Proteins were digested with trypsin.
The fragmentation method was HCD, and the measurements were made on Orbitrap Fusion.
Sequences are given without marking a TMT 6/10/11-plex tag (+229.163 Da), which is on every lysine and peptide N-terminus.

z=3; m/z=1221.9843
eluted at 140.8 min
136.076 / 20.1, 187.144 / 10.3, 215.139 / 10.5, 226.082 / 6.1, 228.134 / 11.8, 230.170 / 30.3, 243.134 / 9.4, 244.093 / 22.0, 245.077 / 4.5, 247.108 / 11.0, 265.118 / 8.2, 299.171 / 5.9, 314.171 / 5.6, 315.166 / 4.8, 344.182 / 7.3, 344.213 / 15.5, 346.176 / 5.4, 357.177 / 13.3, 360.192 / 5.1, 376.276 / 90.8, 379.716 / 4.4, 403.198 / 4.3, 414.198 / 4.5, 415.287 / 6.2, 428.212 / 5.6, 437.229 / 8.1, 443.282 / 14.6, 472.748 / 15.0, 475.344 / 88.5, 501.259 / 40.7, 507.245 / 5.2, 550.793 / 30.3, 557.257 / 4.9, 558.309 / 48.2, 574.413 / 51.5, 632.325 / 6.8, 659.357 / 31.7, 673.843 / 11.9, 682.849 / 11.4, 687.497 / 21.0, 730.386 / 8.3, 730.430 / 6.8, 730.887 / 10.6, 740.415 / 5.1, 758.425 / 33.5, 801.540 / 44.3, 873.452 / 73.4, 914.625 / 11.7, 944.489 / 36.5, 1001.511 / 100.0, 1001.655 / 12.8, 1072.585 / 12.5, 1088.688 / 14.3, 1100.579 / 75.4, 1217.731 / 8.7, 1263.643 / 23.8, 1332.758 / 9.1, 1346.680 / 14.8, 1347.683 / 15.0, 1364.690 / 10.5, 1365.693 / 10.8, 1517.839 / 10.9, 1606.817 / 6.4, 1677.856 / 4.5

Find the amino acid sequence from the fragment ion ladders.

The precursor sits at m/z 1221.9843 with charge 3+, so the neutral mass is 3662.931 Da.

From the C-terminus, the y series, with water plus one proton (19.018) as its origin:
y1 376.276: +357.258 = K(+229.16)
y2 475.344: +99.068 = V
y3 574.413: +99.069 = V
y4 687.497: +113.084 = L/I
y5 801.540: +114.043 = N
y6 914.625: +113.085 = L/I
y7 1001.655: +87.030 = S
y8 1088.688: +87.033 = S
y9 1217.731: +129.043 = E
y10 1332.758: +115.027 = D
y12 1517.839: +185.081 = a gap that could be A + N, or G + Q
How far from the last y ion to MH+? 2146.10 = an open gap

Reading from the N-terminal end, the b series starts at a proton (1.007):
b1 344.213: +343.206 = N with the terminal +229.16
b2 443.282: +99.069 = V
b3 558.309: +115.027 = D
b4 659.357: +101.048 = T
b5 758.425: +99.068 = V
b6 873.452: +115.027 = D
b7 944.489: +71.037 = A
b8 1001.511: +57.022 = G
b9 1100.579: +99.068 = V
b10 1263.643: +163.064 = Y
b11 1364.690: +101.047 = T
b13 1606.817: +242.127 = a gap that could be E + L/I
b14 1677.856: +71.039 = A

Given the precursor mass, the b ion at 1677.856 and the y ion at 1517.839 break bonds that are 469.25 apart: an open gap

These steps get as far as NVDTVDAGVYT[242.127]A[469.25][185.081]DESSLNLVVK, leaving the gaps open. L is written for L/I.

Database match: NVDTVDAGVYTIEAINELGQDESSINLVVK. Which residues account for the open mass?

242.127: IE, 242.127 by calculation
469.25: INEL, 469.254 by calculation
185.081: GQ, 185.080 by calculation
Peptide mass: 3662.930 Da (calculated).

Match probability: 0.99
What each peak is:
| m/z | ion |
|---|---|
| 376.28 | y1 |
| 475.34 | y2 |
| 574.41 | y3 |
| 687.50 | y4 |
| 801.54 | y5 |
| 914.63 | y6 |
| 1001.66 | y7 |
| 1088.69 | y8 |
| 1217.73 | y9 |
| 1332.76 | y10 |
| 1517.84 | y12 |
| 344.21 | b1 |
| 443.28 | b2 |
| 558.31 | b3 |
| 659.36 | b4 |
| 758.43 | b5 |
| 873.45 | b6 |
| 944.49 | b7 |
| 1001.51 | b8 |
| 1100.58 | b9 |
| 1263.64 | b10 |
| 1364.69 | b11 |
| 1606.82 | b13 |
| 1677.86 | b14 |
| 740.42 | b5-H2O |
| 1346.68 | b11-H2O |
| 415.29 | a2 |
| 730.43 | a5 |
| 1072.59 | a9 |
| 187.14 | internal TI-CO |
| 215.14 | internal TI |
| 226.08 | internal NE-H2O |
| 228.13 | internal IN |
| 243.13 | internal IE |
| 244.09 | internal NE |
| 245.08 | internal DE |
| 247.11 | internal YT-H2O |
| 265.12 | internal YT |
| 299.17 | internal AIN |
| 314.17 | internal IEA |
| 315.17 | internal SIN |
| 344.18 | internal TIE |
| 357.18 | internal INE |
| 414.20 | internal NELG |
| 428.21 | internal EAIN |
| 507.25 | internal YTIE |
| 136.08 | imm Y |
| 230.17 | cleaved tag |
| 1347.68 | b11-H2O 13C |
| 1365.69 | b11 13C |